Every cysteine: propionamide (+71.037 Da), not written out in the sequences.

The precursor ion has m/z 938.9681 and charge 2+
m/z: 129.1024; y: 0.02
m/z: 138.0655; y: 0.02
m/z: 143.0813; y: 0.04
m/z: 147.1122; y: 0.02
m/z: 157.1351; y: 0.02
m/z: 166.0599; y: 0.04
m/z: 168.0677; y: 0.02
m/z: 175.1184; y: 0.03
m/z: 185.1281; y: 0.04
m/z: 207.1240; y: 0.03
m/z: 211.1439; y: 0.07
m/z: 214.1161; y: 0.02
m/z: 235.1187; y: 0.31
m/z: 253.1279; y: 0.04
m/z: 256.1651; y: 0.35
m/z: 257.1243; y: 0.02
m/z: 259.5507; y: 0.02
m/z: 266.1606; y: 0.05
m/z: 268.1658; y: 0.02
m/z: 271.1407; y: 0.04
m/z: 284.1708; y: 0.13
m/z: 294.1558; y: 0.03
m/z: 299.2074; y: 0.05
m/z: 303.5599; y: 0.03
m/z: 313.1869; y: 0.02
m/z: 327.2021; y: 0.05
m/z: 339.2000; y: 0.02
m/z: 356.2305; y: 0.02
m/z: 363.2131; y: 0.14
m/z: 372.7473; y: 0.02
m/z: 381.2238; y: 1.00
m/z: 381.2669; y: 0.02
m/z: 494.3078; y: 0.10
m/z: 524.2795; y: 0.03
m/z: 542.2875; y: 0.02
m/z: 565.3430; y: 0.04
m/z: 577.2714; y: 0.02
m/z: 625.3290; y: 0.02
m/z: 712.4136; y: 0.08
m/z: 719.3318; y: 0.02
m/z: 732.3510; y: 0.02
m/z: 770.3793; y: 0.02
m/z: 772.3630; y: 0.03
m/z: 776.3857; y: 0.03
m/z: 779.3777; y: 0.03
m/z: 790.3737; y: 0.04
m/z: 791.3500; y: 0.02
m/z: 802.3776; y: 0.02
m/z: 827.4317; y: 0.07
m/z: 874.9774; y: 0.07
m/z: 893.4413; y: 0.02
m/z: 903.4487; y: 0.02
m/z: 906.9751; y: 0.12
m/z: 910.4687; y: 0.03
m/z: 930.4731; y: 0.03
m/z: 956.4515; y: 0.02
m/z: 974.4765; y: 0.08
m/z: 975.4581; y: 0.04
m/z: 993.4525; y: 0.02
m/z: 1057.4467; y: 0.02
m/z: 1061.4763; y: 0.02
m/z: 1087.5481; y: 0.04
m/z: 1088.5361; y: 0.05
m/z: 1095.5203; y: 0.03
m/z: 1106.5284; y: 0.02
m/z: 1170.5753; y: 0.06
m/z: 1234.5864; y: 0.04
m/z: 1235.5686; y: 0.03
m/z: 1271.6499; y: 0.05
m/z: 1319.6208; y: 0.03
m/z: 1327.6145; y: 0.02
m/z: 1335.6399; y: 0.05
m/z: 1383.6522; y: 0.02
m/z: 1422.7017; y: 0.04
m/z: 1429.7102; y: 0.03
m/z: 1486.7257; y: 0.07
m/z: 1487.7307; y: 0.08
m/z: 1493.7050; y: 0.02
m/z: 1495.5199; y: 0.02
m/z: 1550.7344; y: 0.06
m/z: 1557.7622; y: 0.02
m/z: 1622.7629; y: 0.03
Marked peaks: 147.1122 y1 | 284.1708 y2 | 381.2238 y3 | 494.3078 y4 | 565.3430 y5 | 712.4136 y6 | 827.4317 y7 | 974.4765 y8 | 1087.5481 y9 | 1234.5864 y10 | 1335.6399 y11 | 1493.7050 y13 | 1550.7344 y14 | 143.0813 b2 | 256.1651 b3 | 327.2021 b4 | 542.2875 b7 | 790.3737 b9 | 903.4487 b10 | 129.1024 y1-H2O | 266.1606 y2-H2O | 363.2131 y3-H2O | 956.4515 y8-H2O | 1271.6499 y11-CH4SO | 1429.7102 y13-CH4SO | 1486.7257 y14-CH4SO | 1557.7622 y15-CH4SO | 802.3776 y15-H2O^2 | 524.2795 b7-H2O | 625.3290 b8-H2O | 772.3630 b9-H2O | 1319.6208 b14-CH4SO | 299.2074 a4 | 185.1281 AL internal | 207.1240 PH-CO internal | 211.1439 IP internal | 235.1187 PH internal | 313.1869 ALAG internal | 1487.7307 y14-CH4SO isotope
First choice: AALAGGTTM(ox)IM(ox)DFAIPHK (prob. 99%)
Modified residues: oxidation on M9 and oxidation on M11
Calculated monoisotopic mass: 1875.9223 Da
Share of listed intensity explained: 73%
Backbone bonds with an ion: 15 of 17
Neutral mass: 1875.922 Da

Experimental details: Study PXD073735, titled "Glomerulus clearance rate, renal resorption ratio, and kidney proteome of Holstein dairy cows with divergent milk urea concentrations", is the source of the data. organism=Bos taurus. Sample conditions: strain: German Holstein; material: kidney cortex and medulla; medium: total mixed ration, 15% crude protein. The proteins had been digested by trypsin. MS used: Q Exactive HF.